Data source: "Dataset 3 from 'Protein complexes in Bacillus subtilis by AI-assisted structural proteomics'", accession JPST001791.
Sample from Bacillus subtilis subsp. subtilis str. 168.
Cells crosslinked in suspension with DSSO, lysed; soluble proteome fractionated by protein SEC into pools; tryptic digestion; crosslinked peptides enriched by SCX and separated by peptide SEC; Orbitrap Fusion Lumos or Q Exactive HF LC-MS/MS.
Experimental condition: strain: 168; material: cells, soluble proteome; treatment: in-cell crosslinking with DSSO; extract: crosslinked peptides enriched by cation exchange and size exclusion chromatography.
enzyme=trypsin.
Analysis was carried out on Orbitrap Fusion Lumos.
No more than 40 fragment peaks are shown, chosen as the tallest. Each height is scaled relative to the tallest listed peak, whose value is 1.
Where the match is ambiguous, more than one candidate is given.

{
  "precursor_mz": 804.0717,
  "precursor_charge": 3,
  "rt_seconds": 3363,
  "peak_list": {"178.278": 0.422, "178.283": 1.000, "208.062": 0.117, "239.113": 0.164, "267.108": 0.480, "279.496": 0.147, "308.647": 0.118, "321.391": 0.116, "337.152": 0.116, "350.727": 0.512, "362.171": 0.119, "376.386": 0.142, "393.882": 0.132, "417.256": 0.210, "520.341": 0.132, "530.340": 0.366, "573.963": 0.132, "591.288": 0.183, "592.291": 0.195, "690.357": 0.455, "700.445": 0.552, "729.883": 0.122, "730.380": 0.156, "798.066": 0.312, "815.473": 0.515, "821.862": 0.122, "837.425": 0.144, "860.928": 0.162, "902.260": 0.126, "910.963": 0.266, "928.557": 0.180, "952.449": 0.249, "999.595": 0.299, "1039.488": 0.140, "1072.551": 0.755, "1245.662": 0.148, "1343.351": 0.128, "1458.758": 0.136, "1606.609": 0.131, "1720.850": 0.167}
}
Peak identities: y3 +NRK at 417.256, y4 +I at 530.340, y6 +GI at 700.445, y6^2+ at 350.727, y7 +D at 815.473, y8 +L at 928.557, y9 +A at 999.595, y13 at 1458.758, y13^2+ at 729.883, y15 +FD at 1720.850, y15^2+ at 860.928, y20^2+ at 1072.551, b2 +HE at 267.108, b6 at 591.288, b7 +V at 690.357, b8 +F at 837.425, b9 +D at 952.449, b10 +S at 1039.488, a2 at 239.113, precursor-H2O^3+ at 798.066, internal VFD at 362.171, y13^2+ isotope at 730.380
First choice: HEGPAVVFDSQDEALDGIINRK (very high)
Modifications: none | Chemical formula: C104H164N30O36 | Theoretical neutral mass: 2409.1925 Da | Cleavages seen: 12 of 21 | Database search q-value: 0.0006 | Organism: Bacillus subtilis | Observed mass: 2409.193 Da | Order not shown by the fragments: H1-E2, G3-V6, Q11-E13, G17-I18, N20-K22